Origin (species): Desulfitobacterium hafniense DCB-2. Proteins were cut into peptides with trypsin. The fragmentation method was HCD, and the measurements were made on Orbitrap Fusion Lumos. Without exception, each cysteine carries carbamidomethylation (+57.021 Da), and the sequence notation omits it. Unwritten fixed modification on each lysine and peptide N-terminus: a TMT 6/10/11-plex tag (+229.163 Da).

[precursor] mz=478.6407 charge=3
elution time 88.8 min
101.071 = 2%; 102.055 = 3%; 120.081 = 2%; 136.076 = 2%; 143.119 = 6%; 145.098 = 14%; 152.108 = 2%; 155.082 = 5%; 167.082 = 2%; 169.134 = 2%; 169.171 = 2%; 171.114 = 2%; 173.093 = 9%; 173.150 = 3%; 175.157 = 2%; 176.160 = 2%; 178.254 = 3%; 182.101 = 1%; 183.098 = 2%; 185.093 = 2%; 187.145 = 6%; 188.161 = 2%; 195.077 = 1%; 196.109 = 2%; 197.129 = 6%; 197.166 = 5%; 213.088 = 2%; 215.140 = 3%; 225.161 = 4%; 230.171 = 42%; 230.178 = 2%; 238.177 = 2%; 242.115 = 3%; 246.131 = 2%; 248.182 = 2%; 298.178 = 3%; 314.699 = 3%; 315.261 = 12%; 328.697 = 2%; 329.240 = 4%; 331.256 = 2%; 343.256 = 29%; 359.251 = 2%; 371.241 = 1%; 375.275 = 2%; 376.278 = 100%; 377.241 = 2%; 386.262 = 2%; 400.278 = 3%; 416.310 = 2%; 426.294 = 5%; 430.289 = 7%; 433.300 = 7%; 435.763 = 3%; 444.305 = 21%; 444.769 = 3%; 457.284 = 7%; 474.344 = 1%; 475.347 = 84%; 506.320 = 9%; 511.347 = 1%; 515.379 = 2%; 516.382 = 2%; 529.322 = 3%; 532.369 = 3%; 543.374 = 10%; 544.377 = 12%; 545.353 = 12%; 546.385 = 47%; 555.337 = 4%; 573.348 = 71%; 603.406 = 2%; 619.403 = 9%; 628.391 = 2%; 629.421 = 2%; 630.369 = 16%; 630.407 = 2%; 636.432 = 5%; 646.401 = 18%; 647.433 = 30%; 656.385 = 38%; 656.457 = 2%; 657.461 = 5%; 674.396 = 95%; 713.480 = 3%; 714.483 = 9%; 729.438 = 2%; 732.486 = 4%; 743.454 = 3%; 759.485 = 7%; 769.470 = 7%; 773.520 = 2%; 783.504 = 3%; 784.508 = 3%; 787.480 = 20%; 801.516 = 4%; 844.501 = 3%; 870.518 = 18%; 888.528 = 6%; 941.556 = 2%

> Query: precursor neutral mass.
That works out to 1432.900 Da: (m/z − 1.00728) × 3.

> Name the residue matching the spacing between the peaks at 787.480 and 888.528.
The observed gap, 101.048, agrees with the residue mass of threonine (T), 101.048.

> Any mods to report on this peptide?
No modification to report.

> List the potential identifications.
#1 ITETLTAVK [very strong]

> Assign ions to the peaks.
102.055  immonium E
143.119  int(AV-CO)
145.098  int(TA-CO)
155.082  int(TA-H2O)
171.114  int(AV)
173.093  int(TA)
187.145  int(TL-CO)
197.129  int(TL-H2O)
215.140  int(TL)
230.171  tag ion
238.177  y2²⁺
315.261  a1
343.256  b1
359.251  y1-NH3
376.278  y1
416.310  a2
426.294  b2-H2O
444.305  b2
475.347  y2
545.353  a3
546.385  y3
555.337  b3-H2O
573.348  b3
629.421  y4-H2O
630.407  y4-NH3
646.401  a4
647.433  y4
656.385  b4-H2O
674.396  b4
759.485  a5
769.470  b5-H2O
787.480  b5
870.518  b6-H2O
888.528  b6
941.556  b7-H2O

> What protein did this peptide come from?
NADH-quinone oxidoreductase subunit C (nuoC, B8FRK5), residues 38 to 46.

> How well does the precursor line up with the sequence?
theoretical_mz=478.6375; error=+6.7 ppm.

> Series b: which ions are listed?
b1, b2, b3, b4, b5 and b6.

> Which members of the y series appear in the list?
y1, y2, y3 and y4.